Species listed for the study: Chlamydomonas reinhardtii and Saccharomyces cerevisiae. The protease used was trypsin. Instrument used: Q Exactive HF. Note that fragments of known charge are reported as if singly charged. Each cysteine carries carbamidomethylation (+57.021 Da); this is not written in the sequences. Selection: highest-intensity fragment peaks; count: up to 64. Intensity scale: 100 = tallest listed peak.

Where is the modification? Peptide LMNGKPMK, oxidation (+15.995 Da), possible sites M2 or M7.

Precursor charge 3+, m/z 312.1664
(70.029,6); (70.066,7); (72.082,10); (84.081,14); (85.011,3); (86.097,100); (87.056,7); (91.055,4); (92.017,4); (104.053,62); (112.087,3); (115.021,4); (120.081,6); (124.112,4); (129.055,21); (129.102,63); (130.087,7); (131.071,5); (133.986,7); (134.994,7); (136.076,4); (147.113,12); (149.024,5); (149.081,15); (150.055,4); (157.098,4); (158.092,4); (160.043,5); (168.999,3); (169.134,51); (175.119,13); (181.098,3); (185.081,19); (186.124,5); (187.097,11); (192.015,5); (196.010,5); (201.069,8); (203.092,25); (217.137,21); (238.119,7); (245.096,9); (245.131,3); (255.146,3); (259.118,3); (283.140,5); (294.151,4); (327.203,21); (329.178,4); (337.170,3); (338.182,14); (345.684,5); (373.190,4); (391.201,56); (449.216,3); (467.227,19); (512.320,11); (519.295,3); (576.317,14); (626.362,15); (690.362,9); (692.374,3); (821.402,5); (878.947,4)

y3+ at 391.201, y5+ at 576.317 and y6+ at 690.362 can be explained by M7 but not by M2. LMNGKPM[+15.9949]K, with M7 as the site.

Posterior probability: 99%
Peak assignments: 70.066 -> imm P, 84.081 -> imm K-NH3, 86.097 -> imm L/I, 87.056 -> imm N, 104.053 -> imm M, 129.102 -> y1-H2O+, 130.087 -> y1-NH3+, 147.113 -> y1+, 217.137 -> a2+, 245.131 -> b2+, 294.151 -> y2+, 327.203 -> y3-CH4SO+, 337.170 -> y6-NH3++, 345.684 -> y6++, 373.190 -> y3-H2O+, 391.201 -> y3+, 512.320 -> y5-CH4SO+, 519.295 -> y4+, 576.317 -> y5+, 626.362 -> y6-CH4SO+, 690.362 -> y6+, 821.402 -> y7+